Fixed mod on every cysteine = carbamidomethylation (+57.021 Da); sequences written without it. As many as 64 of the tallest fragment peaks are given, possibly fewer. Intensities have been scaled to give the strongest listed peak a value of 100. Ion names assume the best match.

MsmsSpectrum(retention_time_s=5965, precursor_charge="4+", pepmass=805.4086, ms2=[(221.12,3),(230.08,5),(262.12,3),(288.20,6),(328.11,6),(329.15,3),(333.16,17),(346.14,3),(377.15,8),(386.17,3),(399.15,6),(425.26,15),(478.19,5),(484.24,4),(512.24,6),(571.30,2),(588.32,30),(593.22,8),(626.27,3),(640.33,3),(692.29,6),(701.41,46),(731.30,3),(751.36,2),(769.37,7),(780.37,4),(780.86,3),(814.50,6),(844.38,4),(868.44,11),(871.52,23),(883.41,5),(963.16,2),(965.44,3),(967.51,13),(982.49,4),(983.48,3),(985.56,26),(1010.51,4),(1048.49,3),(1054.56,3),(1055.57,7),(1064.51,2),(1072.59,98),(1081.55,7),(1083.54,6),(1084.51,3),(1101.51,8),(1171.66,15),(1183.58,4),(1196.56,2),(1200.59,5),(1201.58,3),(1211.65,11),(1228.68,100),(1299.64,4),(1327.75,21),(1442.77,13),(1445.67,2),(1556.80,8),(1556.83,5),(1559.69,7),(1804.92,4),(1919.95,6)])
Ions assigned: y_2 +LR 288.20, y_3 +H 425.26, y_4 +Y 588.32, y_5 +I 701.41, y_6 +I 814.50, y_7 +G 871.52, y_8 +N 985.56, y_9 +S 1072.59, y_10 +V 1171.66, y_11 +G 1228.68, y_12 +V 1327.75, y_13 +D 1442.77, y_14 +N 1556.83, y_16 +TF 1804.92, y_17 +D 1919.95, b_3 +FAN 333.16, b_7 731.30, b_8 +L 844.38, b_10 +KE 1101.51, b_11 +V 1200.59, b_12 +V 1299.64, y_4-NH3 571.30, y_9-NH3 1055.57, y_11-NH3 1211.65, int. ND 230.08, int. FN 262.12, int. PDD 328.11, int. NDV 329.15, int. FND 377.15, int. NDVG 386.17, int. PDDA 399.15, int. DTFN 478.19, int. PDDAL 512.24, int. PDDALK 640.33
Proposed peptides:
#1 FANPDDALKEVVDTFNDVGVSNGIIYHLR, probability 99%
PTMs: none
Calculated monoisotopic mass: 3217.6044 Da
Mass error: +0.3 ppm
Explained intensity: 79%
Bonds covered: 20 of 28
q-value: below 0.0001
Protein match: ubiquitinyl hydrolase 1 (SMACR_01285, A0A8S8ZWC0)
Species: Sordaria macrospora
Measured neutral mass: 3217.605 Da
Residues whose order the peaks leave open: F1-N3, P4-A7, K9-E10, T14-F15, L28-R29

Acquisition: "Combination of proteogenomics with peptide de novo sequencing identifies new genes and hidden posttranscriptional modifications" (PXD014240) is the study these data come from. The sample was taken from Sordaria macrospora. The sample: strain: R19027 (wild type); genotype: wild type; genome: PRJNA391581; material: mycelium; time: 7 days; medium: BMM liquid medium; method: trypsin digestion, pH 8. The digest was prepared with trypsin.